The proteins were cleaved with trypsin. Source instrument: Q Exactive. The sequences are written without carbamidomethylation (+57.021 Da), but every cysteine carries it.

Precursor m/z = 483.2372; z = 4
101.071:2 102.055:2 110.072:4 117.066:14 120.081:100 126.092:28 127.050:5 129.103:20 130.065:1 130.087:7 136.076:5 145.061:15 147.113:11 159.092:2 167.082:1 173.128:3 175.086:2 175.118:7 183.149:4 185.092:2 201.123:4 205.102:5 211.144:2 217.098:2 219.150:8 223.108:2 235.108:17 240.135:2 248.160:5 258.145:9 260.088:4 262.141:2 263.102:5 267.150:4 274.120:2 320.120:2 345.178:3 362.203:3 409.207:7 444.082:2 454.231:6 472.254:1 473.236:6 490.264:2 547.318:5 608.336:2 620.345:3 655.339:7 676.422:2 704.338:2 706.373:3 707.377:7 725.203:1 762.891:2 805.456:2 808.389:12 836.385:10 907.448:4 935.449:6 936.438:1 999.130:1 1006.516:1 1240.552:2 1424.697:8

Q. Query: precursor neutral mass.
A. A neutral mass of 1928.920 Da follows from (m/z − 1.00728) × 4.

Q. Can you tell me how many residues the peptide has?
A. 17 amino acid residues.

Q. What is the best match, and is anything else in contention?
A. SGDFVDLCRGPHVQNTK (very strong)

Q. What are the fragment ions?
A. 147.11 y1 | 248.16 y2 | 362.20 y3 | 490.26 y4 | 655.34 y11++ | 1424.70 y12 | 145.06 b2 | 260.09 b3 | 129.10 y1-H2O | 130.09 y1-NH3 | 345.18 y3-NH3 | 472.25 y4-H2O | 473.24 y4-NH3 | 704.34 y12-NH3++ | 127.05 b2-H2O | 117.07 a2 | 235.11 internal DF-CO | 263.10 internal DF | 274.12 internal LC | 101.07 imm. Q | 110.07 imm. H | 120.08 imm. F

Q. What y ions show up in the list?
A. y1, y2, y3, y4, y11 and y12.

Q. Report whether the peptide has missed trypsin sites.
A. n = 1; after R9.

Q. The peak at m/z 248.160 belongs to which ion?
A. The ion y2 accounts for m/z 248.160: the last 2 residues (TK), charge 1+.